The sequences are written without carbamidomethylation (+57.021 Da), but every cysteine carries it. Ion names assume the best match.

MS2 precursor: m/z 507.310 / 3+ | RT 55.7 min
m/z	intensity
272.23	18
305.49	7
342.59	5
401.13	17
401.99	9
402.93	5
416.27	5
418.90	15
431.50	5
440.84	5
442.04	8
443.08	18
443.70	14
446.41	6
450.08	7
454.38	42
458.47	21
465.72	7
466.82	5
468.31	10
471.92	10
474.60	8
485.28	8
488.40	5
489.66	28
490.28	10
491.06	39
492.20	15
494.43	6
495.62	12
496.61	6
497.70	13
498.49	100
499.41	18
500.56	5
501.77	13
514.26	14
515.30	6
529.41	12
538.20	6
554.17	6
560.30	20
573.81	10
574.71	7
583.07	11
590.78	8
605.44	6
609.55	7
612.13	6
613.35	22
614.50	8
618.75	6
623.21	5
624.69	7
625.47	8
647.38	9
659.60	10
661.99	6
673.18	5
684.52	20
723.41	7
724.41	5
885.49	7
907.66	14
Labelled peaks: y2 +PR at 272.23, y3 +E at 401.13, y4 +I at 514.26, y5 +V at 613.35, y6 +A at 684.52, b7 at 723.41, b8^2 +I at 418.90, b9 +A at 907.66, b9^2 at 454.38, b11^2 +VI at 560.30, a5 at 485.28, y4 iso1 at 515.30, y5 iso1 at 614.50
Top hit: RVGEAPIIAVIEPR
ID confidence: 99%
Other candidates: nothing close
Theoretical neutral mass: 1518.8882 Da
Explained intensity: 27%
Precursor neutral mass: 1518.908 Da

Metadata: The sample: organism: Azotobacter chroococcum; strain: NCIMB 8003; material: cells. The enzyme used for digestion was trypsin. Instrument: Orbitrap Fusion; fragmentation: CID. MS2 resolution: low (0.5 m/z tolerance).